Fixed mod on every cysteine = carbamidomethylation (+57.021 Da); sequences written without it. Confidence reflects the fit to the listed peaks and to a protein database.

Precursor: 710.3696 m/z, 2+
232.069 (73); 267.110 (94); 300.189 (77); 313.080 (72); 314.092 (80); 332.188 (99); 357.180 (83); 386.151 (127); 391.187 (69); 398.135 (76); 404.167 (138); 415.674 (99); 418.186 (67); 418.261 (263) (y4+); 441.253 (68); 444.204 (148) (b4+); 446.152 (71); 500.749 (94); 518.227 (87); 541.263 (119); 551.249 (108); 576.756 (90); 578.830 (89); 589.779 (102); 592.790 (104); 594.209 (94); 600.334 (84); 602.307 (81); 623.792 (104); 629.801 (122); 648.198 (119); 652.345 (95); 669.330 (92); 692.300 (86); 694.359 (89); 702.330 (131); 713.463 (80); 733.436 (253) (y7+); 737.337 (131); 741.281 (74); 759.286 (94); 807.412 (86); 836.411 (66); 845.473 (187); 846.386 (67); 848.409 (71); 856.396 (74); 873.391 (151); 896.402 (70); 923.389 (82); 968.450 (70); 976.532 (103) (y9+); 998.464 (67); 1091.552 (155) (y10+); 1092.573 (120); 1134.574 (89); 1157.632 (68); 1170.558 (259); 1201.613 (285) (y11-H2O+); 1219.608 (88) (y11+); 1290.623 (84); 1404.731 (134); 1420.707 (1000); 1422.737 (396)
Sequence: LSQDDQTTIASLK
Probability: 90%
Modified residues: none | Calculated monoisotopic mass: 1418.7253 Da | Intensity explained: 16% | Backbone bonds with an ion: 5 of 12 | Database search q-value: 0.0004 | Species: Mus musculus | Neutral mass: 1418.725 Da

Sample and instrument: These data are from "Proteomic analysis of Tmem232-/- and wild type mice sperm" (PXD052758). The sample analysed here came from Mus musculus. Experimental condition: material: sperm from caudal epididymis; time: 8 weeks old; multiplexed genotypes: Tmem232 knockout and wild type. Proteins were proteolysed with trypsin. MS used: timsTOF Pro. Fragment peaks have been charge-reduced to 1+ wherever their charge could be determined.